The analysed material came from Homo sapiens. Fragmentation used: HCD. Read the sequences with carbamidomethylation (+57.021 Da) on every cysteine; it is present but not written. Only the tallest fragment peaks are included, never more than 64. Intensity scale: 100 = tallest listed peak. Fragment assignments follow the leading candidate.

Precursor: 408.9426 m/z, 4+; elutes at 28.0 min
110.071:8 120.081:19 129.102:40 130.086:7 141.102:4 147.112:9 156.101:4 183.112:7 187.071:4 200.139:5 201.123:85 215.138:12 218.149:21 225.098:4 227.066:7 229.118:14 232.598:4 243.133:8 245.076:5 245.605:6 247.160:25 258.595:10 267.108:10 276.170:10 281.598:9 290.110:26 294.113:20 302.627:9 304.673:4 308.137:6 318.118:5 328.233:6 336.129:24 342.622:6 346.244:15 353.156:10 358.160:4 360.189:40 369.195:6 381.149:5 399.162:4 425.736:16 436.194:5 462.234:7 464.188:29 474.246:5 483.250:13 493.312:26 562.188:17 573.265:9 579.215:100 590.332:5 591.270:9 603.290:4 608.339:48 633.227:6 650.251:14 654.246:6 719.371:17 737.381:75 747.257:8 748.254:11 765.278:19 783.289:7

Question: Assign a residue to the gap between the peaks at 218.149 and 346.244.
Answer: The peaks are 128.095 apart, matching lysine (K) with residue mass 128.095.

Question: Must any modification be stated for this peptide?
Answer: No modifications to list.

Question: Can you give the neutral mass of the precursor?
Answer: By the relation M = (m/z − 1.00728) × 4, M is 1631.741 Da.

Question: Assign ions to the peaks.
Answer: 147.112 -> y1 +K; 218.149 -> y2 +A; 346.244 -> y3 +K; 493.312 -> y4 +F; 247.160 -> y4(2+); 608.339 -> y5 +D; 304.673 -> y5(2+); 737.381 -> y6 +E; 369.195 -> y6(2+); 425.736 -> y7(2+) +I; 483.250 -> y8(2+) +D; 783.289 -> b7; 129.102 -> y1-H2O; 130.086 -> y1-NH3; 200.139 -> y2-H2O; 201.123 -> y2-NH3; 328.233 -> y3-H2O; 590.332 -> y5-H2O; 719.371 -> y6-H2O; 360.189 -> y6-H2O(2+); 474.246 -> y8-H2O(2+); 336.129 -> b3-H2O; 464.188 -> b4-H2O; 232.598 -> b4-H2O(2+); 579.215 -> b5-H2O; 290.110 -> b5-H2O(2+); 650.251 -> b6-H2O; 765.278 -> b7-H2O; 187.071 -> int(DA); 215.138 -> int(IE-CO); 225.098 -> int(SH); 227.066 -> int(ED-H2O); 229.118 -> int(DI); 243.133 -> int(IE); 245.076 -> int(ED); 276.170 -> int(FK); 353.156 -> int(SHQ); 358.160 -> int(DIE); 381.149 -> int(HQD); 462.234 -> int(DFKA); 110.071 -> imm H; 120.081 -> imm F

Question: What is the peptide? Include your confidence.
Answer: ESHQDADIEDFKAK
Estimated confidence: firm